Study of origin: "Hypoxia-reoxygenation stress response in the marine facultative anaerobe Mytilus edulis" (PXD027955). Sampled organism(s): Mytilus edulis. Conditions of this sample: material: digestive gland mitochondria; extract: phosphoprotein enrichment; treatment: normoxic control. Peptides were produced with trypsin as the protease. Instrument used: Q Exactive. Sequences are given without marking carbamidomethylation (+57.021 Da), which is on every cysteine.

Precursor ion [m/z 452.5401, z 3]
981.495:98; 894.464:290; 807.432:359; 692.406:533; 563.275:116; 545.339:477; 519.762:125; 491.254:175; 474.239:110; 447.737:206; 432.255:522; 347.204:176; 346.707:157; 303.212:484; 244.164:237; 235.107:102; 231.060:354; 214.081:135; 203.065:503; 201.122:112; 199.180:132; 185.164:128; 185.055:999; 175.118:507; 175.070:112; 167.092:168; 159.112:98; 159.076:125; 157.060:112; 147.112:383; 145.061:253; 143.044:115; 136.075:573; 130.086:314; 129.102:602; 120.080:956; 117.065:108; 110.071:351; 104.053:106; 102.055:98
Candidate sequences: {"DDSGSSDFIEKR": "high, 99%"}
Precursor error: -1.2 ppm
Share of listed intensity explained: 57%
Cleavages seen: 10 of 11
Order taken from the database: none
Fragment matches:
981.495:98 "y8"; 894.464:290 "y7"; 807.432:359 "y6"; 692.406:533 "y5"; 563.275:116 "y10^2+"; 545.339:477 "y4"; 519.762:125 "y9^2+"; 491.254:175 "y8^2+"; 474.239:110 "?"; 447.737:206 "y7^2+"; 432.255:522 "y3"; 347.204:176 "?"; 346.707:157 "y5^2+"; 303.212:484 "y2"; 244.164:237 "?"; 235.107:102 "?"; 231.060:354 "b2"; 214.081:135 "?"; 203.065:503 "a2"; 201.122:112 "?"; 199.180:132 "?"; 185.164:128 "?"; 185.055:999 "?"; 175.118:507 "y1"; 175.070:112 "int(SS)"; 167.092:168 "?"; 159.112:98 "?"; 159.076:125 "?"; 157.060:112 "int(SS-H2O)"; 147.112:383 "?"; 145.061:253 "int(SG)"; 143.044:115 "?"; 136.075:573 "?"; 130.086:314 "?"; 129.102:602 "?"; 120.080:956 "imm. F"; 117.065:108 "int(SG-CO)"; 110.071:351 "?"; 104.053:106 "?"; 102.055:98 "imm. E"